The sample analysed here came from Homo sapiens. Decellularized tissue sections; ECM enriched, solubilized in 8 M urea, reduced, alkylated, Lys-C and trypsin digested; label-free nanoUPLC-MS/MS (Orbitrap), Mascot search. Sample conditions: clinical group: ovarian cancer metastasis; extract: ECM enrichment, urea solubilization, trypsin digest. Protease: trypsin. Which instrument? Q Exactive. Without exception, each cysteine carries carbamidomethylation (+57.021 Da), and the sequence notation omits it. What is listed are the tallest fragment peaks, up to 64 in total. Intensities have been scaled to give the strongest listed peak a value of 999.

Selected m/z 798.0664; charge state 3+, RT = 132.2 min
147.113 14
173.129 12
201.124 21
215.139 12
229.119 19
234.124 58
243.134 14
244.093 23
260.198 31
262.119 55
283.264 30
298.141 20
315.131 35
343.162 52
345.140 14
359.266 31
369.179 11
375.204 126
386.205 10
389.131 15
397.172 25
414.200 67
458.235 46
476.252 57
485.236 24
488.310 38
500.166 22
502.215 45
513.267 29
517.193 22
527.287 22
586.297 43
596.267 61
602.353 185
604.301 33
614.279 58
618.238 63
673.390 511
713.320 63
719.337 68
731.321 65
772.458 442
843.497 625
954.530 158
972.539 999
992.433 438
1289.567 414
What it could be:
- NFLTQDSADLDSIEAVANEVLK	99%
Modifications: none; Bonds covered: 14 of 21; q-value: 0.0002; Source protein: Laminin subunit beta-1 (LAMB1, P07942); Position in protein: 1509-1530; Species: Homo sapiens; Neutral mass: 2391.177 Da; Residues the ladder does not order: N1-F2, Q5-D6, S7-D9, L10-I13
Peak labels:
147.113 14 y1+
173.129 12 int. SI-CO
201.124 21 int. SI
215.139 12 int. LT
229.119 19 int. DL
234.124 58 a2+
243.134 14 int. IE
244.093 23 int. QD
260.198 31 y2+
262.119 55 b2+
283.264 30 ?
298.141 20 ?
315.131 35 int. ANE
343.162 52 int. NEV
345.140 14 int. TQD
359.266 31 y3+
369.179 11 ?
375.204 126 b3+
386.205 10 ?
389.131 15 int. DSAD
397.172 25 ?
414.200 67 int. VANE
458.235 46 ?
476.252 57 b4+
485.236 24 ?
488.310 38 y4+
500.166 22 ?
502.215 45 ?
513.267 29 ?
517.193 22 ?
527.287 22 ?
586.297 43 b5-H2O+
596.267 61 ?
602.353 185 y5+
604.301 33 ?
614.279 58 ?
618.238 63 ?
673.390 511 y6+
713.320 63 ?
719.337 68 b6+
731.321 65 ?
772.458 442 y7+
843.497 625 y8+
954.530 158 y9-H2O+
972.539 999 y9+
992.433 438 b9+
1289.567 414 b12-H2O+